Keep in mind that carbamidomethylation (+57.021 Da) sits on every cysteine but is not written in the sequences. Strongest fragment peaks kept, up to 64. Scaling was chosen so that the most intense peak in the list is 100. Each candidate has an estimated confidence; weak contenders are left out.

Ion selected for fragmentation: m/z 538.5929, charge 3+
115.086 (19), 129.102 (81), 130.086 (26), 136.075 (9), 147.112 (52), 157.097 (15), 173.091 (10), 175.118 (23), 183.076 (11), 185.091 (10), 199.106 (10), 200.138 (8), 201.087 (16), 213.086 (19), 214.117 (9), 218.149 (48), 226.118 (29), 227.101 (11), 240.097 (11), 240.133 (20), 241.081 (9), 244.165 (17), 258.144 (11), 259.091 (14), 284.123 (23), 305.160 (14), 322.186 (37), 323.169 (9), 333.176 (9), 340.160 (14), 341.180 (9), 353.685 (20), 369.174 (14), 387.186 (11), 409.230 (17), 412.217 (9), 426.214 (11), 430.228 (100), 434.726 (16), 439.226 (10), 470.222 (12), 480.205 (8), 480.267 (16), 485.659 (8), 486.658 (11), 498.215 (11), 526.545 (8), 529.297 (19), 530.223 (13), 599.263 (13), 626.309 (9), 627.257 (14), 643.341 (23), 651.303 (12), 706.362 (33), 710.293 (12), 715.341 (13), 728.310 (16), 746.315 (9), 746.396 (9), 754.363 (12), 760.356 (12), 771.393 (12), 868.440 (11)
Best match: EKEEETPQNVPDAK (confidence 99%)
Modifications: none
Formula: C67H108N18O28
Precursor error: -0.7 ppm
Matched intensity: 62%
Bonds covered: 10 of 13
Protein: Phosphatidylinositol 4-phosphate 5-kinase type-1 beta (PIP5K1B, O14986)
Taxon: Homo sapiens
Observed mass: 1612.757 Da
Labelled peaks: y1 at 147.112; y2 at 218.149; y3 at 333.176; y4 at 430.228; y5 at 529.297; y6 at 643.341; y7 at 771.393; y8^2+ at 434.726; b2 at 258.144; b3 at 387.186; b6 at 746.315; y1-H2O at 129.102; y1-NH3 at 130.086; y2-H2O at 200.138; y4-H2O at 412.217; y6-NH3 at 626.309; y7-NH3 at 754.363; y8-NH3^2+ at 426.214; b2-H2O at 240.133; b3-H2O at 369.174; b3-H2O^2+ at 185.091; b4-H2O at 498.215; b5-H2O at 627.257; b6-H2O at 728.310; TP internal at 199.106; PD internal at 213.086; NV internal at 214.117; PQ internal at 226.118; EE-H2O internal at 241.081; EE internal at 259.091; PDA internal at 284.123; PQN internal at 340.160; PQNV internal at 439.226; PQNVPD internal at 651.303

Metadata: The sample was obtained from Homo sapiens. The sample: clinical group: histologically normal; time: adult; material: retina; extract: basic reversed-phase peptide fractionation; method: basic reversed-phase fractionation, LTQ Orbitrap Elite; fraction: 08. The digesting enzyme was trypsin. Fragmentation type: HCD.